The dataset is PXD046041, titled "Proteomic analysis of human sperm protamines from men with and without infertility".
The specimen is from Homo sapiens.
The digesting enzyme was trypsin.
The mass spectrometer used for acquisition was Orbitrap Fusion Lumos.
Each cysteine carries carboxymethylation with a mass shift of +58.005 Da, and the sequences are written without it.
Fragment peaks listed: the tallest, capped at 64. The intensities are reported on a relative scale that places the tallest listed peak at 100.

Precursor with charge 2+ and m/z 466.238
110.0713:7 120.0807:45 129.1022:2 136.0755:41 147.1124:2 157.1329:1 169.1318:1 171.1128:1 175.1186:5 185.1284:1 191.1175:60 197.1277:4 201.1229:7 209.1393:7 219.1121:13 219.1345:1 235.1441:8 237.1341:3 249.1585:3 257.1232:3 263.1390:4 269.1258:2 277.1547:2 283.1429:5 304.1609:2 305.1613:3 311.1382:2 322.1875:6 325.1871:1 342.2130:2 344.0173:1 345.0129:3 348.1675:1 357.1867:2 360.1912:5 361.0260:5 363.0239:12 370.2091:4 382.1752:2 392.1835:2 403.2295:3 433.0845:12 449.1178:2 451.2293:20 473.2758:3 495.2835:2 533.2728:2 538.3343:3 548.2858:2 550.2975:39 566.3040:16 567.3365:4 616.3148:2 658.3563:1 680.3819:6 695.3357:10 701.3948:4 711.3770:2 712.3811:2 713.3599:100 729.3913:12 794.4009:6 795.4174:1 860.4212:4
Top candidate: AFYVERF
Confidence: confident, 99%
Other contenders: -
Modifications: none
Formula: C46H62N10O11
Calculated monoisotopic mass: 930.4600 Da
Precursor neutral mass: 930.461 Da
Residues the ladder does not order: R6-F7
Annotated peaks:
| m/z | ion |
|---|---|
| 322.19 | y2+ +RF |
| 451.23 | y3+ +E |
| 550.30 | y4+ +V |
| 713.36 | y5+ +Y |
| 357.19 | y5++ |
| 860.42 | y6+ +F |
| 219.11 | b2+ +AF |
| 382.18 | b3+ +Y |
| 305.16 | y2-NH3+ |
| 533.27 | y4-NH3+ |
| 191.12 | a2+ |
| 235.14 | internal-YV-CO |
| 263.14 | internal-YV |
| 283.14 | internal-FY-CO |
| 311.14 | internal-FY |
| 392.18 | internal-YVE |
| 548.29 | internal-YVER |
| 120.08 | F immonium |
| 136.08 | Y immonium |